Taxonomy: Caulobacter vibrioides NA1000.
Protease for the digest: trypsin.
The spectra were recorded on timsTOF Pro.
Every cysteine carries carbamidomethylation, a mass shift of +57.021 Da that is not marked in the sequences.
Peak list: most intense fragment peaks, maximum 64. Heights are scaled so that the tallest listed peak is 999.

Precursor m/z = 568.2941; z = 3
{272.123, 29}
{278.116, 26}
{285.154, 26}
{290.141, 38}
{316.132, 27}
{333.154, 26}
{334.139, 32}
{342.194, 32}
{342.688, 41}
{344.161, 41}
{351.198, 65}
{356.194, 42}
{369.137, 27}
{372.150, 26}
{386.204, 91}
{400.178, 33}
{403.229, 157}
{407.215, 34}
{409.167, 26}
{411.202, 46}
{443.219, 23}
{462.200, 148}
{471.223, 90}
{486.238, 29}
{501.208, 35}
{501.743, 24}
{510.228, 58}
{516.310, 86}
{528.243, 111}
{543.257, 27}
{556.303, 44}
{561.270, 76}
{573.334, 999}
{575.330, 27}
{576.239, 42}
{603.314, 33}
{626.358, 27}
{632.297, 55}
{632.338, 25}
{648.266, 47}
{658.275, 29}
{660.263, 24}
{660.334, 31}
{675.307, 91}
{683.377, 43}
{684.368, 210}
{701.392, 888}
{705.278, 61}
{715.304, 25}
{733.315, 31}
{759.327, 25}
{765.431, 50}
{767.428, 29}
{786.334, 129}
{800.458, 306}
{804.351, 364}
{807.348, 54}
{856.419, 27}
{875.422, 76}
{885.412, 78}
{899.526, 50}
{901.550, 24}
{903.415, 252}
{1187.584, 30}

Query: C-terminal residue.
It is arginine (R).

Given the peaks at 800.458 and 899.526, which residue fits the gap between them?
The difference is 99.068, which corresponds to valine (V), residue mass 99.068.

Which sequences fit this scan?
VGDAGAGFEVVQGILDR 99%

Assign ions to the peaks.
y2 at 290.141, y3 at 403.229, y4 at 516.310, y5 at 573.334, y6 at 701.392, y6++ at 351.198, y7 at 800.458, y8 at 899.526, b3 at 272.123, b5 at 400.178, b6 at 471.223, b7 at 528.243, b8 at 675.307, b9 at 804.351, b10 at 903.415, y3-NH3 at 386.204, y5-NH3 at 556.303, y6-H2O at 683.377, y6-NH3 at 684.368, y6-H2O++ at 342.194, y6-NH3++ at 342.688, b7-H2O at 510.228, b9-H2O at 786.334, b10-H2O at 885.412, a10 at 875.422, int(VQG) at 285.154, int(GAGF) at 333.154, int(GFE) at 334.139

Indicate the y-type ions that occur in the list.
y2, y3, y4, y5, y6, y7 and y8.

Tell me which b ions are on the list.
b3, b5, b6, b7, b8, b9 and b10.